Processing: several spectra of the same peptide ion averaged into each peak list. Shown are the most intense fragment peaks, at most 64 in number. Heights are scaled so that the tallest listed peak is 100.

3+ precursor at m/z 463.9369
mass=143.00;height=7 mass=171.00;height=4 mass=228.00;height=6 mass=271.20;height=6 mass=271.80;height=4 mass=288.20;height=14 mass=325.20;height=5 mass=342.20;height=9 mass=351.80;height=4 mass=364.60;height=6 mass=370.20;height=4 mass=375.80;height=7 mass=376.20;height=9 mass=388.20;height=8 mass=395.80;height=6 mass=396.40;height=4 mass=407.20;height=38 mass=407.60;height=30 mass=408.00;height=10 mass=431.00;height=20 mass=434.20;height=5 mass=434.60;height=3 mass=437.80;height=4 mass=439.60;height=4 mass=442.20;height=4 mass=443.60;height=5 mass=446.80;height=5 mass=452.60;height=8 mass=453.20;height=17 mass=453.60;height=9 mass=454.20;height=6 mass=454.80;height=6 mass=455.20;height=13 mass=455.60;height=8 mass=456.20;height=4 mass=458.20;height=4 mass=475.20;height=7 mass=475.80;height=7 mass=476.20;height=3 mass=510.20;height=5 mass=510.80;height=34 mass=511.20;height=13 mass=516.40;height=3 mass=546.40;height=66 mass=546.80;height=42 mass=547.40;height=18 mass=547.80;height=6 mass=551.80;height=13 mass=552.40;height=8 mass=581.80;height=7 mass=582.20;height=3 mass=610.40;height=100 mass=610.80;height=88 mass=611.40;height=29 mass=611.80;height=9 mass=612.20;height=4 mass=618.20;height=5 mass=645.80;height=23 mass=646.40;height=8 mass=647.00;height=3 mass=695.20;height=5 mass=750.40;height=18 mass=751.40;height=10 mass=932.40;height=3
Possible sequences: {"VAGAAAAKPHVEIR": "confident, 99%"}
Monoisotopic mass: 1388.7888 Da; Matched intensity: 44%; Backbone bonds with an ion: 8 of 13; Order not shown by the fragments: A6-K8, P9-H10, V11-E12, I13-R14
Explained peaks: 171.00 = b2, 228.00 = b3, 288.20 = y2, 342.20 = a5, 370.20 = b5, 407.20 = y12^3+, 431.00 = y7-H2O^2+ or y13^3+, 437.80 = b10^2+, 510.80 = y9^2+, 516.40 = y4, 546.40 = y10^2+, 551.80 = b12^2+, 581.80 = y11^2+, 610.40 = y12^2+, 645.80 = y13^2+, 750.40 = y6, 751.40 = y6 iso1

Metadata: Biological source: Danio rerio. Acquired with CID fragmentation. Fragment masses are of low resolution, good to about 0.5 m/z.